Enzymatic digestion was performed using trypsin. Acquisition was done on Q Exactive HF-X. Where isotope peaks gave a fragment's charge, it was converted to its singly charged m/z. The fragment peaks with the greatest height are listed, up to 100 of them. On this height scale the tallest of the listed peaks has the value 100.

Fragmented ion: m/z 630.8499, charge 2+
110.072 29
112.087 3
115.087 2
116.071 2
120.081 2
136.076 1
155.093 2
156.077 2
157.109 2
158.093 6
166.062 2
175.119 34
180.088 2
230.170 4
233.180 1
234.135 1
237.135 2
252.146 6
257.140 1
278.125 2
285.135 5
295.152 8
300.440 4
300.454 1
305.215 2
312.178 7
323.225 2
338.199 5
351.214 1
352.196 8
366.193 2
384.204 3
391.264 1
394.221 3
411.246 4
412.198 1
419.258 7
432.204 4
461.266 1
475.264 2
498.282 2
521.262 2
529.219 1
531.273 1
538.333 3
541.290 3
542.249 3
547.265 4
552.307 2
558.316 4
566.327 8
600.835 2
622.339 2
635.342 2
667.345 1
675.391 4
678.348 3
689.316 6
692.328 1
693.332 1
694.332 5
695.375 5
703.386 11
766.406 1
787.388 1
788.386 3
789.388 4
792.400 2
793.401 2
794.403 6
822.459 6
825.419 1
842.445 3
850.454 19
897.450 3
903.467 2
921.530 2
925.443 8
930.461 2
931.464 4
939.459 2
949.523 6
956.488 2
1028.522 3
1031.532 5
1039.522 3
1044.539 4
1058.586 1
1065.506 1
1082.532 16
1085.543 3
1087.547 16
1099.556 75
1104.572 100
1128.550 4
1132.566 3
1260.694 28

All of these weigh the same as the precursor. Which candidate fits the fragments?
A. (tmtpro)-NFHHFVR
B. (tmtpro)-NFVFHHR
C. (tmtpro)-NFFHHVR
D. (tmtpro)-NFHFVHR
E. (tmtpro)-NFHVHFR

D. Match counts for b and y ions: 7 for A, 8 for B, 7 for C, 12 for D and 7 for E.

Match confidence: high, 99%
Labelled peaks: immonium H (110.072), immonium R-NH3 (112.087), immonium F (120.081), y1-H2O (157.109), y1-NH3 (158.093), y1 (175.119), y2-NH3 (295.152), cleaved tag (305.215), y2 (312.178), internal HFV (384.204), a1 (391.264), y3-NH3 (394.221), y3 (411.246), b1 (419.258), internal FHF (432.204), b5²⁺ (475.264), internal HFVH (521.262), internal FHFV (531.273), a2 (538.333), y4-NH3 (541.290), y4 (558.316), b2 (566.327), precursor-NH3²⁺ (622.339), a3 (675.391), y5-NH3 (678.348), y5 (695.375), b3 (703.386), a4 (822.459), y6-NH3 (825.419), y6 (842.445), b4 (850.454), a5 (921.530), b5 (949.523), precursor (1260.694)